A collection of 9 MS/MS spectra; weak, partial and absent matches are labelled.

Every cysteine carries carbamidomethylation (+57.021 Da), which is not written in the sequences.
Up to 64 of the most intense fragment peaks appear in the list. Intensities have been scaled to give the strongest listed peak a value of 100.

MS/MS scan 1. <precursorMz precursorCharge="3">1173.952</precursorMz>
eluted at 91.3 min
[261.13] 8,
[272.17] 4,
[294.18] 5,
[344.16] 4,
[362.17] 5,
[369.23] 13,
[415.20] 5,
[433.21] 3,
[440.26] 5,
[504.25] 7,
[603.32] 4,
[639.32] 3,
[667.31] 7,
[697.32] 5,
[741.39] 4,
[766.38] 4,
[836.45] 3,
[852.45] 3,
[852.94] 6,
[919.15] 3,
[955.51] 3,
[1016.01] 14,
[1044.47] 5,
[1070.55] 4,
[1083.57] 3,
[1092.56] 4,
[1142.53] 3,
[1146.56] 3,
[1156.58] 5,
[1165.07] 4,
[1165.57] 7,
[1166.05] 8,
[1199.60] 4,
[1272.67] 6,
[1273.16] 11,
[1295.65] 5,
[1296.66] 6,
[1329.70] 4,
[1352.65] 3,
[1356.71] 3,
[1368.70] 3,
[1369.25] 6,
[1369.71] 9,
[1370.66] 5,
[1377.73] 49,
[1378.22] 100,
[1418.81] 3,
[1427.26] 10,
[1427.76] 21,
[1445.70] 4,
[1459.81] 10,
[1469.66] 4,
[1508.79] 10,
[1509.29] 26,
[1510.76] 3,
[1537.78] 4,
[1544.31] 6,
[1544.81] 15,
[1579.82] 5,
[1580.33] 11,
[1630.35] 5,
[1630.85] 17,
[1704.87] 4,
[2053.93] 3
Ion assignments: {"1459.81": "y13+", "836.45": "y15++", "1272.67": "y22++", "1377.73": "y24++", "1427.26": "y25++", "1508.79": "y26++", "1544.31": "y27++", "1579.82": "y28++", "1630.35": "y29++", "261.13": "b2+", "362.17": "b3+", "433.21": "b4+", "504.25": "b5+", "667.31": "b6+", "766.38": "b7+", "1083.57": "y19-NH3++", "1368.70": "y24-H2O++", "344.16": "b3-H2O+", "415.20": "b4-H2O+", "603.32": "b6-CH4SO+", "639.32": "a6+", "440.26": "int. VPSR", "1273.16": "y22++ isotope", "1378.22": "y24++ isotope", "1427.76": "y25++ isotope", "1509.29": "y26++ isotope", "1544.81": "y27++ isotope", "1580.33": "y28++ isotope", "1630.85": "y29++ isotope"}
Matches:
#1 M(ox)ITAAYVPLPTYHNLFPDSMTATQLLVPSRR	90%
Mods: oxidation on M1 | Chemical formula: C159H251N41O45S2 | Matched intensity: 68% | Species: Homo sapiens

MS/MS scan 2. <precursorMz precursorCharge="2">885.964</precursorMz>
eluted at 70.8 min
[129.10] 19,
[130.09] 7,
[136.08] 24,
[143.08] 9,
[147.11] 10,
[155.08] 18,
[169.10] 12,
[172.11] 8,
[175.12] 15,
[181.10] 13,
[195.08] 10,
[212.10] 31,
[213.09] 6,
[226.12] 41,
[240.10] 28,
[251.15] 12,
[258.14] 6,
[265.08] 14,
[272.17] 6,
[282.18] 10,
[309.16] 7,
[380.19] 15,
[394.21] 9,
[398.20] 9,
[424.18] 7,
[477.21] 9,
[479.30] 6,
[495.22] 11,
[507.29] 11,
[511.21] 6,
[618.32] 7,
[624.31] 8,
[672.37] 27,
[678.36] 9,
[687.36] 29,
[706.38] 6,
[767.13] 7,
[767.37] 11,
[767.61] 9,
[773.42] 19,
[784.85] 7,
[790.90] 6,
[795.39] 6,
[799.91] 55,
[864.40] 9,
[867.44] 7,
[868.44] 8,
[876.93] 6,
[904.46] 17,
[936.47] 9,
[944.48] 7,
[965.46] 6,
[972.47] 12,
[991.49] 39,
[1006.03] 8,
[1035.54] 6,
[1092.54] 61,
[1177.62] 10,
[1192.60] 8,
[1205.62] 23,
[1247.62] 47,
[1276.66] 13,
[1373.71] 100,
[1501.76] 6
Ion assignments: {"175.12": "y1+", "672.37": "y6+", "773.42": "y7+", "904.46": "y8+", "991.49": "y9+", "1092.54": "y10+", "1205.62": "y11+", "1276.66": "y12+", "1373.71": "y13+", "687.36": "y13++", "1501.76": "y15+", "799.91": "y16++", "398.20": "b5+", "678.36": "y13-H2O++", "155.08": "b2-H2O+", "309.16": "b4-H2O+", "380.19": "b5-H2O+", "169.10": "int. AP", "226.12": "int. PGA", "282.18": "int. PAL", "394.21": "int. PGAPA", "507.29": "int. PGAPAL"}
Matches:
#1 ATPGAPALTSMTPTAVER	99%
Mods: none | Chemical formula: C75H127N21O26S | Matched intensity: 55% | Species: Homo sapiens

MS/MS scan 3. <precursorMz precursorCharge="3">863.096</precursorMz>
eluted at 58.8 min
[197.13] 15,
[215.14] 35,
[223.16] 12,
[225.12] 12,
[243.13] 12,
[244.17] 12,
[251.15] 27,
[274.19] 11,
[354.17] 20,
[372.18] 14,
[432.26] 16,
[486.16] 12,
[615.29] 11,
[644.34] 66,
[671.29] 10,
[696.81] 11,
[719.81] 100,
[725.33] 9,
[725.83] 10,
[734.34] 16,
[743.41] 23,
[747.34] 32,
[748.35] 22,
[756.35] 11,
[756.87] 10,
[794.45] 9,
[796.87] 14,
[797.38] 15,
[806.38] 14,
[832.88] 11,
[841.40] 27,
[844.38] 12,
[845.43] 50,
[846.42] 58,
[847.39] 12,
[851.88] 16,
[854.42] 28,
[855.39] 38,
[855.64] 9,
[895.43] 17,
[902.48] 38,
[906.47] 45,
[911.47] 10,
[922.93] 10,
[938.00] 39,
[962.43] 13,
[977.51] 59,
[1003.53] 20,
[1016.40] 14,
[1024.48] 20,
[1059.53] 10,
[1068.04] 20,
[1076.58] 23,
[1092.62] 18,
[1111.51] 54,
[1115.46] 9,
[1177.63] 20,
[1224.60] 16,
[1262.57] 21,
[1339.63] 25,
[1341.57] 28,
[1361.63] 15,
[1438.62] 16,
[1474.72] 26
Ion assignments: {"432.26": "y4+", "644.34": "y6+", "743.41": "y7+", "906.47": "y8+", "977.51": "y9+", "1076.58": "y10+", "1177.63": "y11+", "756.35": "b13++", "841.40": "b15++", "922.93": "b16++", "615.29": "b11-H2O++", "696.81": "b12-H2O++", "747.34": "b13-H2O++", "796.87": "b14-H2O++", "832.88": "b15-NH3++"}
Matches:
#1 KTHIQDNHDGTYTVAYVPDVTGR	90%
Mods: none | Chemical formula: C112H171N33O38 | Matched intensity: 27% | Species: Homo sapiens

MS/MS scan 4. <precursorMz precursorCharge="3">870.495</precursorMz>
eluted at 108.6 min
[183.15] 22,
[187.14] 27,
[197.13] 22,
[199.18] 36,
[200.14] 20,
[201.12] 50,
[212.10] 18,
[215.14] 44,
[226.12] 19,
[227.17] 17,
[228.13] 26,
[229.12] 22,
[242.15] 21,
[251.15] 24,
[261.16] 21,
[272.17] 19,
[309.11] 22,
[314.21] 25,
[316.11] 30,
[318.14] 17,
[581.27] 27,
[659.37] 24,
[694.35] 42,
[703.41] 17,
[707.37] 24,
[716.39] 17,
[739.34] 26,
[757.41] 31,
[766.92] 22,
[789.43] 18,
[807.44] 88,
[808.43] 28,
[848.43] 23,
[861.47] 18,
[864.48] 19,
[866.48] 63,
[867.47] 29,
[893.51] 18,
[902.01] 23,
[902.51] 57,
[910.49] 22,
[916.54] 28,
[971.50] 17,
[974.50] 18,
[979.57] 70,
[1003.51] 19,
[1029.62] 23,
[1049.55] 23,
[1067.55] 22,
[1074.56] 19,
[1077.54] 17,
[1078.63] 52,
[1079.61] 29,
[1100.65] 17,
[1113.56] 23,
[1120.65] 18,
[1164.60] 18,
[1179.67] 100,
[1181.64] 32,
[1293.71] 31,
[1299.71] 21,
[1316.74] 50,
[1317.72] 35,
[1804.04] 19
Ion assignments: {"703.41": "y6+", "866.48": "y7+", "979.57": "y8+", "1078.63": "y9+", "1179.67": "y10+", "1316.74": "y11+", "902.01": "y15++", "581.27": "b5+", "694.35": "b6+", "807.44": "b7+", "1067.55": "b9+", "1293.71": "b11+", "1299.71": "y11-NH3+", "893.51": "y15-NH3++", "789.43": "b7-H2O+", "1049.55": "b9-H2O+", "707.37": "b12-NH3++", "757.41": "b13-H2O++", "864.48": "p-H2O+++", "199.18": "int. LI-CO", "200.14": "int. NI-CO", "201.12": "int. TV", "227.17": "int. LI", "228.13": "int. NI", "251.15": "int. IH", "314.21": "int. TVL"}
Matches:
#1 ESNIHLIPYIIHTVLYVLNTTR	90%
Mods: none | Chemical formula: C121H193N31O33 | Matched intensity: 51% | Species: Homo sapiens

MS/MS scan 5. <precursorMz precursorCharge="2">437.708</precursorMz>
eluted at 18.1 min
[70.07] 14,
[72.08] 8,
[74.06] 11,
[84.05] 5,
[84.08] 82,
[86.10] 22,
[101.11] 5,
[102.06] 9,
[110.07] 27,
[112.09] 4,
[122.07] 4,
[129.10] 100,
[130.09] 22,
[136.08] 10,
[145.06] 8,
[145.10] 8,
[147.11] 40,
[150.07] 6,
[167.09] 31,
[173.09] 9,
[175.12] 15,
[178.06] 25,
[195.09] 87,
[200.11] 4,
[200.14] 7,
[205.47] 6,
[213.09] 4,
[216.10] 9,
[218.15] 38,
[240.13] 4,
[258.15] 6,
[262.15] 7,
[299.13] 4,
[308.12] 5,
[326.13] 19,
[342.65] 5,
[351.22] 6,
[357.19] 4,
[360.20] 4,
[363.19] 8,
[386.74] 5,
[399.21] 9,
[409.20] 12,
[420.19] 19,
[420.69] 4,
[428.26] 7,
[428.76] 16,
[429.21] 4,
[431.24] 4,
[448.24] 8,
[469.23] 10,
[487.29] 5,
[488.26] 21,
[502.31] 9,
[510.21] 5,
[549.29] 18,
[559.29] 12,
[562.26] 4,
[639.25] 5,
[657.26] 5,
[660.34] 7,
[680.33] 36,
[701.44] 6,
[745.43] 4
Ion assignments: {"147.11": "y1+", "218.15": "y2+", "448.24": "y4+", "549.29": "y5+", "680.33": "y6+", "409.20": "y7++", "195.09": "b2+", "326.13": "b3+", "657.26": "b6+", "129.10": "y1-H2O+", "130.09": "y1-NH3+", "200.14": "y2-H2O+", "308.12": "b3-H2O+", "510.21": "b5-H2O+", "639.25": "b6-H2O+", "167.09": "a2+", "74.06": "immonium T", "84.05": "immonium E-H2O", "84.08": "immonium K-NH3", "101.11": "immonium K", "102.06": "immonium E", "110.07": "immonium H"}
Matches:
#1 GHMTTEAK	99%
Mods: none | Chemical formula: C35H59N11O13S | Matched intensity: 62% | Species: Homo sapiens

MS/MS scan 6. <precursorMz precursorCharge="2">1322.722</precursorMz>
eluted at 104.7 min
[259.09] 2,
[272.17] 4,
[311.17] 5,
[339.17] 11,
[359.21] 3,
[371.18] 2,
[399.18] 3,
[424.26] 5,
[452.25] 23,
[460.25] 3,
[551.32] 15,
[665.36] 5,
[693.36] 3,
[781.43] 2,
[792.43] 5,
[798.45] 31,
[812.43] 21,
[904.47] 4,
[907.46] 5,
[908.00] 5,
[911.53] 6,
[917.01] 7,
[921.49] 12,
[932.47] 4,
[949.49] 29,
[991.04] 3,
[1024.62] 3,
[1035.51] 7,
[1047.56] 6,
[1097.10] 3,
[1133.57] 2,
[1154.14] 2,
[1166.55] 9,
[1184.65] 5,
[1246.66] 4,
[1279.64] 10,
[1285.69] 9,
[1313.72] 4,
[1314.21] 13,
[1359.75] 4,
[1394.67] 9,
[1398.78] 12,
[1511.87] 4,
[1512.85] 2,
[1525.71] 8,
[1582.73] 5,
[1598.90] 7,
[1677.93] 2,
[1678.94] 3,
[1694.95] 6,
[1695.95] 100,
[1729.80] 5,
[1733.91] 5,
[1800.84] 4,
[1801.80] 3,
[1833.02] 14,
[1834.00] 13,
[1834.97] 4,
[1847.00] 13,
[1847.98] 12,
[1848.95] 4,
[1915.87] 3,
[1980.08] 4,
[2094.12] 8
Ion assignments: {"272.17": "y2+", "359.21": "y3+", "460.25": "y4+", "798.45": "y7+", "911.53": "y8+", "1024.62": "y9+", "1184.65": "y10+", "1285.69": "y11+", "1398.78": "y12+", "1511.87": "y13+", "1598.90": "y14+", "1695.95": "y15+", "1833.02": "y16+", "917.01": "y16++", "1980.08": "y17+", "2094.12": "y18+", "1047.56": "y18++", "1097.10": "y19++", "339.17": "b4+", "452.25": "b5+", "551.32": "b6+", "665.36": "b7+", "812.43": "b8+", "949.49": "b9+", "1133.57": "b11+", "1246.66": "b12+", "1359.75": "b13+", "1733.91": "b16+", "1847.00": "b17+", "781.43": "y7-NH3+", "1677.93": "y15-H2O+", "1678.94": "y15-NH3+", "908.00": "y16-H2O++", "932.47": "b9-NH3+", "311.17": "a4+", "424.26": "a5+", "921.49": "a9+", "1313.72": "p-H2O++", "1314.21": "p-NH3++", "399.18": "int. NFH"}
Matches:
#1 (pyro)-QGGLLVNFHPSILTCLLPQLTSPR	99%
Mods: cyclisation to pyroglutamate on the N-terminus | Chemical formula: C120H194N32O33S | Matched intensity: 76% | Species: Homo sapiens

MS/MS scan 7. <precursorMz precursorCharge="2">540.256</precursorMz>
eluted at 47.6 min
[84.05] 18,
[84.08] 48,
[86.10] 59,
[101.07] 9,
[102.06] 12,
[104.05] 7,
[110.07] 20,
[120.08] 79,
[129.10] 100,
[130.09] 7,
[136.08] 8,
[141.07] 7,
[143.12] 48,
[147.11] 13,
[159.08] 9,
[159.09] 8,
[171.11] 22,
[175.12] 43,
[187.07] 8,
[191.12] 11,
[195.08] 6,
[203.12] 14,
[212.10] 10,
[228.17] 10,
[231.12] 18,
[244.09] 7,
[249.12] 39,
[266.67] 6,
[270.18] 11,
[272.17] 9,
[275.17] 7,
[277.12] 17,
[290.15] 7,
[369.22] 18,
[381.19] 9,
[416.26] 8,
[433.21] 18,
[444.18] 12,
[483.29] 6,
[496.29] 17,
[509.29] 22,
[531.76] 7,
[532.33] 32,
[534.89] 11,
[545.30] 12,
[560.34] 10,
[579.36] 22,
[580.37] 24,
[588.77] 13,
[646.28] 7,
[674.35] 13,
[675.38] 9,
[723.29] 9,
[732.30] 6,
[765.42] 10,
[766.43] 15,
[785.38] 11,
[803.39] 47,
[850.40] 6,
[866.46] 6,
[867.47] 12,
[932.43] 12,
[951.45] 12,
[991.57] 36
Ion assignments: {"175.12": "y1+", "416.26": "y3+", "545.30": "y4+", "674.35": "y5+", "803.39": "y6+", "932.43": "y7+", "277.12": "b2+", "785.38": "y6-H2O+", "249.12": "a2+", "84.05": "immonium E-H2O", "86.10": "immonium L/I", "101.07": "immonium Q", "102.06": "immonium E", "120.08": "immonium F"}
Matches:
#1 FEEEELQR	99%
Mods: none | Chemical formula: C46H70N12O18 | Matched intensity: 33% | Species: Homo sapiens

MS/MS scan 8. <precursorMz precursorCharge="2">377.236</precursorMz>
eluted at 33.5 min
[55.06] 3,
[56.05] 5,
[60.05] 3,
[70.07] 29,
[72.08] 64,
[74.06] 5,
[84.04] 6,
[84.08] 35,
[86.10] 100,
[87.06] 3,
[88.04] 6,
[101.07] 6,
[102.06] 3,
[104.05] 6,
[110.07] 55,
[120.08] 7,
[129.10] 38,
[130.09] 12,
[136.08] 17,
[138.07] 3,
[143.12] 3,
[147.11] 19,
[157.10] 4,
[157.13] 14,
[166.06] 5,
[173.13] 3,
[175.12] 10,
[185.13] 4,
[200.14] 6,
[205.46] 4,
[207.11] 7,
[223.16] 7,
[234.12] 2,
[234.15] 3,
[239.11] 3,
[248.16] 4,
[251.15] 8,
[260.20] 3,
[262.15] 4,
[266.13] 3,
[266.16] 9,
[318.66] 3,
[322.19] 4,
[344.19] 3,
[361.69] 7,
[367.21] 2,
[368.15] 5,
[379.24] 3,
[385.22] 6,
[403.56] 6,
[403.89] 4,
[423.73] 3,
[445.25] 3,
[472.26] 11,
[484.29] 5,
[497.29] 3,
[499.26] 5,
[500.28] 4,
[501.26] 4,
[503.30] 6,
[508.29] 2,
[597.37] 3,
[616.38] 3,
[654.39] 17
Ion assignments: {"147.11": "y1+", "385.22": "y3+", "484.29": "y4+", "597.37": "y5+", "654.39": "y6+", "157.10": "b2+", "130.09": "y1-NH3+", "367.21": "y3-H2O+", "129.10": "a2+", "239.11": "int. HT", "72.08": "immonium V", "74.06": "immonium T", "84.08": "immonium K-NH3", "86.10": "immonium L/I", "110.07": "immonium H"}
Matches:
#1 VGLVHTK	95%
Mods: none | Chemical formula: C34H60N10O9 | Matched intensity: 57% | Species: Homo sapiens

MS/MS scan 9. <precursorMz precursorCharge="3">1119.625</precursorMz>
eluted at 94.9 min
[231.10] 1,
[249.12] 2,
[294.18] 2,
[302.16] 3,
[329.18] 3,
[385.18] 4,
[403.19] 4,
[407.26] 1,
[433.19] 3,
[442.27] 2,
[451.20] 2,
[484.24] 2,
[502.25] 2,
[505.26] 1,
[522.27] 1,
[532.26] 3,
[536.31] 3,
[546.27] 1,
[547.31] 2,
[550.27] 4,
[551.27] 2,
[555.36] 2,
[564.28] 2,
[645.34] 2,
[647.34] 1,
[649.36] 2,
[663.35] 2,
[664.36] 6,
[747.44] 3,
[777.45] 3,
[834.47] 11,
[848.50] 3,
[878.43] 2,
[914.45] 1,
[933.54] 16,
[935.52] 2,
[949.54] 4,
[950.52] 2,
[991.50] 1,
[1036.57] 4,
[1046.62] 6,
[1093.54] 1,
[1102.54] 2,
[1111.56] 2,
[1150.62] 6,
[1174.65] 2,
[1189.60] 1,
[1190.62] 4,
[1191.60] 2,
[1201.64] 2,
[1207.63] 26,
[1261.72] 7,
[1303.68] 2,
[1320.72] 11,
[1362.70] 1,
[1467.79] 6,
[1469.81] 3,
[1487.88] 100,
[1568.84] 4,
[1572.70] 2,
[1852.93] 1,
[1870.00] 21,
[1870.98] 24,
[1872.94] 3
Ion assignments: none made
Matches: unassigned

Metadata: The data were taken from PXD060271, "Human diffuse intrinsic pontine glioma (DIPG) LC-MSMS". This one is from Homo sapiens. The study examines how H3.3K27M oncohistones drive CREB5/ID1 expression to sustain stem-like states in diffuse intrinsic pontine glioma (DIPG) cells, and how CREB5 works with the chromatin remodeler BRG1. This dataset is an anti-Flag immunoprecipitation mass spectrometry experiment in DIPG cells, comparing a Flag-tagged bait with an empty vector control. Sample details: material: cells; extract: anti-Flag immunoprecipitation. Proteins were digested with trypsin. Setup: Q Exactive HF, HCD.